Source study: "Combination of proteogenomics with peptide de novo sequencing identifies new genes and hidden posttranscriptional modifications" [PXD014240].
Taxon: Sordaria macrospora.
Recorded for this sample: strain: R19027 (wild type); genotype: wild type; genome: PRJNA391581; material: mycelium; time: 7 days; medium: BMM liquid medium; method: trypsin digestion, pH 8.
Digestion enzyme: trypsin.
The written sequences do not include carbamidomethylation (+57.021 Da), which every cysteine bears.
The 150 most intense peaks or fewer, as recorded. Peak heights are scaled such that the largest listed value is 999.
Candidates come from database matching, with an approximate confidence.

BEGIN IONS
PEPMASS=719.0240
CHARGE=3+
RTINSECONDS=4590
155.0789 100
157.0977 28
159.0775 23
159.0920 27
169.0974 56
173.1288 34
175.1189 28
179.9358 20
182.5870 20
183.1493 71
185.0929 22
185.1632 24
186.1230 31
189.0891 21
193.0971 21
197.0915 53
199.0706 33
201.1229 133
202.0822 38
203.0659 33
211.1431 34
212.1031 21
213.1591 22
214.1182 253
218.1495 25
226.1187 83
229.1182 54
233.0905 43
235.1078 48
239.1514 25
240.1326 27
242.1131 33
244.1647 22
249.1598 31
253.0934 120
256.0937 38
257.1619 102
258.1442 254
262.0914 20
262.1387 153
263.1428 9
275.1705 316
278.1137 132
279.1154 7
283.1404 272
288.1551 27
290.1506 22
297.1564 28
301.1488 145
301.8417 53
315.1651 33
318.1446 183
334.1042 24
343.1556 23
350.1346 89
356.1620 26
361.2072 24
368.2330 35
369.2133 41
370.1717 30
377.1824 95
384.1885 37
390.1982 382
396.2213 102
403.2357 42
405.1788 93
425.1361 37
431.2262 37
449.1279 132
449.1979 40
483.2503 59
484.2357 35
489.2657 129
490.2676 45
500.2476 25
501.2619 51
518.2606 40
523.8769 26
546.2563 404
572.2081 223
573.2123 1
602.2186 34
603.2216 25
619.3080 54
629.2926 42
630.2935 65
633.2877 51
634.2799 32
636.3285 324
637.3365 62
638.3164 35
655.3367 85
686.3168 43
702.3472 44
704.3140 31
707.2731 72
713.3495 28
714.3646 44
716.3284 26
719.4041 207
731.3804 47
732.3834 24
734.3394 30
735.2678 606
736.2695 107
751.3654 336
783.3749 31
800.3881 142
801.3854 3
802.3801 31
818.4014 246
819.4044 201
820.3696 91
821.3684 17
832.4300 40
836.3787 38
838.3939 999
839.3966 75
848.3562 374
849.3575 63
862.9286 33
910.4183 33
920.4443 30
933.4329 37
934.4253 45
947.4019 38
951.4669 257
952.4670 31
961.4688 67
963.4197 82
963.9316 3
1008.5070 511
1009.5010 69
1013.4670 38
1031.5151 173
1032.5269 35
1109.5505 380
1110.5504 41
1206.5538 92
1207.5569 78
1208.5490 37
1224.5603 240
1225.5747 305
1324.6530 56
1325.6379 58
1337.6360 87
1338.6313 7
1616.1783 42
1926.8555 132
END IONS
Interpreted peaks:
y7: 838.3939
y9: 1008.5070
int. PGYID: 546.2563
y3: 390.1982
y10: 1109.5505
y6: 751.3654
y5: 636.3285
y2: 275.1705
b3-H2O: 283.1404
y8: 951.4669
y2-NH3: 258.1442
b2: 214.1182
b8: 818.4014
y11: 1224.5603
b8 isotope: 819.4044
int. PGY: 318.1446
b3: 301.1488
b8-H2O: 800.3881
int. SI: 201.1229
y4: 489.2657
y2-H2O: 257.1619
b4-H2O: 396.2213
int. SPGY: 405.1788
y11-H2O: 1206.5538
y7-H2O: 820.3696
int. SDF: 350.1346
y12: 1337.6360
b7: 655.3367
y11-H2O isotope: 1207.5569
y7 isotope: 839.3966
y5 isotope: 637.3365
b5-H2O: 483.2503
int. ID: 229.1182
y5-NH3: 619.3080
b2-NH3: 197.0915
b5: 501.2619
y4 isotope: 490.2676
y10 isotope: 1110.5504
int. GYID: 449.1979
int. NS: 202.0822
int. PGYI: 431.2262
b5-NH3: 484.2357
b7-NH3: 638.3164
int. SI-CO: 173.1288
int. NSI: 315.1651
int. SPG: 242.1131
int. SD: 203.0659
a2: 186.1230
y8 isotope: 952.4670
y6-NH3: 734.3394
int. SP-CO: 157.0977
parent-NH3+++: 713.3495
int. NSI-H2O: 297.1564
int. SIS: 288.1551
int. TG: 159.0775
int. SP: 185.0929
y7-H2O isotope: 821.3684
y12 isotope: 1338.6313
b8-H2O isotope: 801.3854
Best hit: VNSISPGYIDTGLSDFVDQK - 99%
Chemical formula: C95H147N23O34; Precursor mass error: +1.0 ppm; Explained intensity: 59%; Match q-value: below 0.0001; Taxon: Sordaria macrospora; Measured neutral mass: 2154.050 Da